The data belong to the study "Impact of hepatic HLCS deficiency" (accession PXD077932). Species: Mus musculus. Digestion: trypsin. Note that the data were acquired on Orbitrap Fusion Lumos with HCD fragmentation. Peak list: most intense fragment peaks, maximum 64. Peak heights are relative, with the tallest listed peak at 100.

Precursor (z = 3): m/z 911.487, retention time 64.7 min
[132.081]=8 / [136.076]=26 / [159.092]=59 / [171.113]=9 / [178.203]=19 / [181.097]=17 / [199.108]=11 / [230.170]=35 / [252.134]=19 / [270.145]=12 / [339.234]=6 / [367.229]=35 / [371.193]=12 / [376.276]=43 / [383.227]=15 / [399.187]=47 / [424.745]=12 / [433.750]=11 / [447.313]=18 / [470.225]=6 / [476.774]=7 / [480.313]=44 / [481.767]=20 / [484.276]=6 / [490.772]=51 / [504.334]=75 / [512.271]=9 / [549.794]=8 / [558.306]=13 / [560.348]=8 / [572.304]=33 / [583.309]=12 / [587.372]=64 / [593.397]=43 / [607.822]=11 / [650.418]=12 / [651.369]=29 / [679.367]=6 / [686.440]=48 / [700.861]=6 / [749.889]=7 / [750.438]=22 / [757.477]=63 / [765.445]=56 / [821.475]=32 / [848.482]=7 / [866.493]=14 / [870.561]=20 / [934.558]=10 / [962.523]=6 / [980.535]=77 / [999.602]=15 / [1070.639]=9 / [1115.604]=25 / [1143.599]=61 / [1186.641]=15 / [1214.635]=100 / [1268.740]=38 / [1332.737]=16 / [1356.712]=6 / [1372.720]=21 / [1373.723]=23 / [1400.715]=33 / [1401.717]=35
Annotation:
* 1214.635 = b9
* 980.535 = b7
* 504.334 = y3
* 587.372 = y4-CH4SO
* 757.477 = y6-CH4SO
* 1143.599 = b8
* 159.092 = imm(W)
* 765.445 = b5
* 490.772 = b7 2+
* 686.440 = y5-CH4SO
* 399.187 = internal PTAE
* 480.313 = b2
* 376.276 = y1
* 593.397 = b3
* 1268.740 = y11-CH4SO
* 1401.717 = b10 iso1
* 367.229 = b1
* 230.170 = whole tag
* 1400.715 = b10
* 572.304 = b8 2+
* 821.475 = y6
* 651.369 = y4
* 136.076 = imm(Y)
* 1115.604 = a8
* 1373.723 = a10 iso1
* 750.438 = y5
* 1372.720 = a10
* 481.767 = b7-H2O 2+
* 870.561 = y7-CH4SO
* 252.134 = internal PTA-H2O
* 447.313 = y2
* 181.097 = internal PT-H2O
* 1332.737 = y11
* 999.602 = y8-CH4SO
* 1186.641 = a9
* 383.227 = b5 2+
* 866.493 = b6
* 583.309 = internal PTAEIA
* 424.745 = b6-H2O 2+
* 270.145 = internal PTA
* 650.418 = b4
* 199.108 = internal PT
* 433.750 = b6 2+
* 607.822 = b9 2+
* 934.558 = y7
* 1070.639 = y9-CH4SO
* 512.271 = internal PTAEI
* 171.113 = internal LG
* 848.482 = b6-H2O
* 339.234 = a1
* 962.523 = b7-H2O
* 700.861 = b10 2+
Possible sequences:
1. [TMT6plex]-HLLGDTNYAWPTAEIAVM[Oxidation]GAK[TMT6plex] [confident]
Monoisotopic mass: 2731.4409 Da
Matched intensity: 94%
Bond coverage: 17 of 20
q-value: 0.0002
Species: Mus musculus
Order not shown by the fragments: P11-E14